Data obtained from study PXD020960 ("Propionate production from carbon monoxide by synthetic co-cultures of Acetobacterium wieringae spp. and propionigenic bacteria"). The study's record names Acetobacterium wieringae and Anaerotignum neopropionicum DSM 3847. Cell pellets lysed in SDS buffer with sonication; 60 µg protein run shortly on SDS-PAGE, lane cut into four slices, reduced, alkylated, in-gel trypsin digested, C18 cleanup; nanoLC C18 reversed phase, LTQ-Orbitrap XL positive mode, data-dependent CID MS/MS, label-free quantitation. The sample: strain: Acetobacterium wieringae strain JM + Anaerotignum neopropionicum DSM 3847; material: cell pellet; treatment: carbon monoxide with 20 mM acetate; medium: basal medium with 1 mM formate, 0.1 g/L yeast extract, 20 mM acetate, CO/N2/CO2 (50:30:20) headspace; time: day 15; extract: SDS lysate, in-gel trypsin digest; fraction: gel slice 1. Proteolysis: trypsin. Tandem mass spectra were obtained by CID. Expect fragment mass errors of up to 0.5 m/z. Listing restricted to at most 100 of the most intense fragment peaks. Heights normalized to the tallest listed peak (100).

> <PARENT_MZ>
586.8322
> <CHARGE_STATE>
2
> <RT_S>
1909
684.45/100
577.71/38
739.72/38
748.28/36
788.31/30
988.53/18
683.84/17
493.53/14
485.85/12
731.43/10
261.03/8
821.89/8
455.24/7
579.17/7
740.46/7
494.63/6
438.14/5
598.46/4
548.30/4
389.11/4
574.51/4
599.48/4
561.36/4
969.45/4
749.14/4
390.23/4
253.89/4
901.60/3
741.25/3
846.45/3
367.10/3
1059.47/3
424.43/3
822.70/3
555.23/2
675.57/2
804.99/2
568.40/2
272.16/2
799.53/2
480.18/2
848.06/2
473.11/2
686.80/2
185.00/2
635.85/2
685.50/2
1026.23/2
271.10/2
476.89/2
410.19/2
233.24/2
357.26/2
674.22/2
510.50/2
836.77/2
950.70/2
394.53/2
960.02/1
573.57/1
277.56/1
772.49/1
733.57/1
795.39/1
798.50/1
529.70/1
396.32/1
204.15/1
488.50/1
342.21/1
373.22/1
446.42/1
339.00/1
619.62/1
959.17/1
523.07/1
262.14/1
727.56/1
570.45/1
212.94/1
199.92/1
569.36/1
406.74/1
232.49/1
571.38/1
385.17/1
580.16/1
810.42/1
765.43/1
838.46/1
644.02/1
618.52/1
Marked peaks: y5 (561.36), y7 +GL (731.43), y8 +G (788.31), y9 +L (901.60), y10 +S (988.53), y11 +A (1059.47), b10 (969.45), y10-H2O++ (485.85), b4-H2O (367.10), b5-H2O (424.43), prec-H2O++ (577.71)
Proposed peptide: IASLGGLDEIGK
Assignment confidence: very high
Chemical formula: C51H89N13O18; Calculated mass: 1171.6449 Da; Precursor mass error: +4.3 ppm; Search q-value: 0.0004; Order not fixed by the main ion series: G6-L7, D8-I10, G11-K12